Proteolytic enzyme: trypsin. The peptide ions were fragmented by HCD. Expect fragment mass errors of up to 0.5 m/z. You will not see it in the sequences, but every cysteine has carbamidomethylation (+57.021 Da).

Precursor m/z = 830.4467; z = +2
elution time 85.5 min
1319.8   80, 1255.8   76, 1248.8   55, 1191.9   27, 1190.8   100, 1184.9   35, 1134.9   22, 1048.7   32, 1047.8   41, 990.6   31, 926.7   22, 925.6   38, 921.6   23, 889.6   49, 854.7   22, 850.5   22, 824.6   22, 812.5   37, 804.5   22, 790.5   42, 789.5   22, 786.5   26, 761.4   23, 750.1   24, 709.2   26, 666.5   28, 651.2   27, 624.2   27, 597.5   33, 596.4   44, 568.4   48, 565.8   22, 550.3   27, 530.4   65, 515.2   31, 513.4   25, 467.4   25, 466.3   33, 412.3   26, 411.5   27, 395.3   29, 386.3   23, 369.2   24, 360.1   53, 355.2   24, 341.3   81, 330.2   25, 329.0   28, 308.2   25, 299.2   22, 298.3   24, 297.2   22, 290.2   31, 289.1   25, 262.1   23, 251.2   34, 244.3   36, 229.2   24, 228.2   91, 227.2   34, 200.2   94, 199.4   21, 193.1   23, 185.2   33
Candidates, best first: {"NLLANSGTVLM[Oxidation]GIGAGR": "very strong"}
Modified residues: oxidation on M11 | Elemental formula: C69H122N22O23S | Theoretical neutral mass: 1658.8774 Da | Bonds covered: 10 of 16 | From protein: Cell division protein FtsZ (ftsZ, Q9RWN5) | Residues: 208-224 | Organism: Deinococcus radiodurans | Observed mass: 1658.879 Da | Order not fixed by the main ion series: N1-L2, L10-M11, G12-I13, G14-R17
Annotated peaks:
1319.8   80 y14, 1255.8   76 unassigned, 1248.8   55 y13, 1191.9   27 unassigned, 1190.8   100 unassigned, 1184.9   35 unassigned, 1134.9   22 y12, 1048.7   32 y11 M+1, 1047.8   41 y11, 990.6   31 y10, 926.7   22 unassigned, 925.6   38 unassigned, 921.6   23 unassigned, 889.6   49 y9, 854.7   22 unassigned, 850.5   22 unassigned, 824.6   22 unassigned, 812.5   37 unassigned, 804.5   22 unassigned, 790.5   42 y8, 789.5   22 unassigned, 786.5   26 unassigned, 761.4   23 unassigned, 750.1   24 unassigned, 709.2   26 unassigned, 666.5   28 unassigned, 651.2   27 unassigned, 624.2   27 unassigned, 597.5   33 unassigned, 596.4   44 b6-NH3, 568.4   48 unassigned, 565.8   22 unassigned, 550.3   27 unassigned, 530.4   65 y6, 515.2   31 unassigned, 513.4   25 y6-NH3, 467.4   25 unassigned, 466.3   33 unassigned, 412.3   26 unassigned, 411.5   27 unassigned, 395.3   29 b4-NH3, 386.3   23 unassigned, 369.2   24 unassigned, 360.1   53 y4, 355.2   24 unassigned, 341.3   81 b3, 330.2   25 unassigned, 329.0   28 unassigned, 308.2   25 unassigned, 299.2   22 unassigned, 298.3   24 unassigned, 297.2   22 unassigned, 290.2   31 unassigned, 289.1   25 unassigned, 262.1   23 unassigned, 251.2   34 unassigned, 244.3   36 unassigned, 229.2   24 unassigned, 228.2   91 b2, 227.2   34 unassigned, 200.2   94 a2, 199.4   21 unassigned, 193.1   23 unassigned, 185.2   33 unassigned